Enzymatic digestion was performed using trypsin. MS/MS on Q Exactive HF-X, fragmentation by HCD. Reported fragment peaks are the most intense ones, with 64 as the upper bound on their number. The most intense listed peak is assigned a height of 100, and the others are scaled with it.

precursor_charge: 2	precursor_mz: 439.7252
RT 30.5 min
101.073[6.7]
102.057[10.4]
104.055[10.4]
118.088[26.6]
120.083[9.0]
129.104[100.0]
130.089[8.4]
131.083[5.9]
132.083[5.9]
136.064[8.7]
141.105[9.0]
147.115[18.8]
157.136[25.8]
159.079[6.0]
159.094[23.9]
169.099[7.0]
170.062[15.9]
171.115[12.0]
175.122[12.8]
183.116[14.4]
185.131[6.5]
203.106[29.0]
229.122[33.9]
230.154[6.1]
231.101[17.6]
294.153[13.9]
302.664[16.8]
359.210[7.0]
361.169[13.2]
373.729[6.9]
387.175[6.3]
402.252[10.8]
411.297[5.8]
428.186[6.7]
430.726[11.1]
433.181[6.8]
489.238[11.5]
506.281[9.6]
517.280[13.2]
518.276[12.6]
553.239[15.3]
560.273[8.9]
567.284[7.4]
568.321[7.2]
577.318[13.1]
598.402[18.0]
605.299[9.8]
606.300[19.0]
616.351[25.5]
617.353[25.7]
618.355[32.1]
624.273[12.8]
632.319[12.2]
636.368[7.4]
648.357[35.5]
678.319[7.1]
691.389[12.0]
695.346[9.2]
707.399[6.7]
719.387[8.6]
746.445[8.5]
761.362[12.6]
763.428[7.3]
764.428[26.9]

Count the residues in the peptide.
8 residues.

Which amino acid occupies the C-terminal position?
R = arginine.

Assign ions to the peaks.
175.122 = y1 +R, 359.210 = y3 +SP, 506.281 = y4 +F, 577.318 = y5 +A, 648.357 = y6 +A, 231.101 = b2 +TE, 203.106 = a2, 430.726 = prec-H2O²⁺, 102.057 = imm(E), 120.083 = imm(F)

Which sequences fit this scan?
TEAAFSPR
Probability: 0.90